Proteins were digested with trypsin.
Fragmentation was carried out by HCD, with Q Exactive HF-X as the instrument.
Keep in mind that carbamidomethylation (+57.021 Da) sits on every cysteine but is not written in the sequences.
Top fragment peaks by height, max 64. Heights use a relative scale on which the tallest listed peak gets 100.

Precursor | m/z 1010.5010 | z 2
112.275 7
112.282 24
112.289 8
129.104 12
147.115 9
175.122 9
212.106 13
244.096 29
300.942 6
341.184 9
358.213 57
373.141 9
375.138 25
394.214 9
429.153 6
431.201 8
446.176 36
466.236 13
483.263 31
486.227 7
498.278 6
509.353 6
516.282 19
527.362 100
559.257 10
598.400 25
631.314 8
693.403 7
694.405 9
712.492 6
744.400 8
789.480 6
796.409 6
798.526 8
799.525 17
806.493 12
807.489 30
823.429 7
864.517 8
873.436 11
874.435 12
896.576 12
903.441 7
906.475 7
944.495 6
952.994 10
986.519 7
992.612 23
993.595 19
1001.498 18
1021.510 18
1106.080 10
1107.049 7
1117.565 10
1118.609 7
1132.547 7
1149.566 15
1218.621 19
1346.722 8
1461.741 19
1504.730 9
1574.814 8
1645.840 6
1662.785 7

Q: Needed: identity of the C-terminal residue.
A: Lysine (K).

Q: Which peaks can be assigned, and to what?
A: y1 147.12 | y3 358.21 | y5 516.28 | y6 631.31 | y7 744.40 | y8 873.44 | y9 986.52 | y10 1117.57 | y11 1218.62 | y12 1346.72 | y13 1461.74 | y14 1574.81 | y15 1645.84 | y15^2+ 823.43 | y17^2+ 952.99 | b2 244.10 | b3 375.14 | b4 446.18 | b5 559.26 | b8 903.44 | b13 1504.73 | b15 1662.79 | y1-18 129.10 | y3-17 341.18 | y5-18 498.28 | b4-17 429.15 | p-18^2+ 1001.50 | internal MAID 431.20

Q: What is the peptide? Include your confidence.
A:
* DQMAIDKTMIELDGTPNK [0.99]

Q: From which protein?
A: Enolase (eno, A0A2R7ZY60, Carnobacterium divergens), residues 86 to 103; it is shared, with other genes numbering 1.

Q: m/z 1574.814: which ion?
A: The ion observed at m/z 1574.814 is y14. It represents the last 14 residues (IDKTMIELDGTPNK), charge 1+.

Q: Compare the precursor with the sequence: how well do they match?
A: m/z calculated: 1010.4899. Resulting error: +11.0 ppm.